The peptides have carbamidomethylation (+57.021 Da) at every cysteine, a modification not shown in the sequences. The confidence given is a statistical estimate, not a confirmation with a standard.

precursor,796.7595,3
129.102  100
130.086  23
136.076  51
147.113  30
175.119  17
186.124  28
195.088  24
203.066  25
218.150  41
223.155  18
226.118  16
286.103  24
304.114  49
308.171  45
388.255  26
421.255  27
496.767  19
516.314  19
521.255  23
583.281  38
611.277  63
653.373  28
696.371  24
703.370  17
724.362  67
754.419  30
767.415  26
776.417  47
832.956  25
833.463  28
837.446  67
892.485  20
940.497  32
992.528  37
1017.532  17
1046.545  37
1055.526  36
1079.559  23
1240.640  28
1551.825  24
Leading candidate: SDTLGHILPTLGKDWTHQGIAK
Estimated probability: 99%
Modifications: none; Formula: C107H170N30O32; From protein: Phosphatidate phosphatase LPIN1 (LPIN1, Q14693); Position in protein: 686-707; Order not shown by the fragments: S1-D2, L4-H6, P9-L11, G12-K13, G19-I20
Annotated peaks:
129.102 → y1-H2O
130.086 → y1-NH3
147.113 → y1
186.124 → int GK
195.088 → int GH
203.066 → b2
218.150 → y2
286.103 → b3-H2O
304.114 → b3
308.171 → int LGH
388.255 → y4
421.255 → int LGHI
516.314 → y5
583.281 → a6
611.277 → b6
653.373 → y6
696.371 → a7
724.362 → b7
754.419 → y7
767.415 → y14-H2O 2+
776.417 → y14 2+
832.956 → y15 2+
833.463 → y15 2+ isotope
837.446 → b8
940.497 → y8
1017.532 → b10-H2O
1055.526 → y9
1240.640 → y11
1551.825 → y14

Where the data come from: The sample was prepared from Homo sapiens. Recorded for this sample: clinical group: histologically normal; time: fetal; material: testis; extract: basic reversed-phase peptide fractionation; method: basic reversed-phase fractionation, LTQ Orbitrap Elite; fraction: 01. Digested with trypsin. Frag. method: HCD.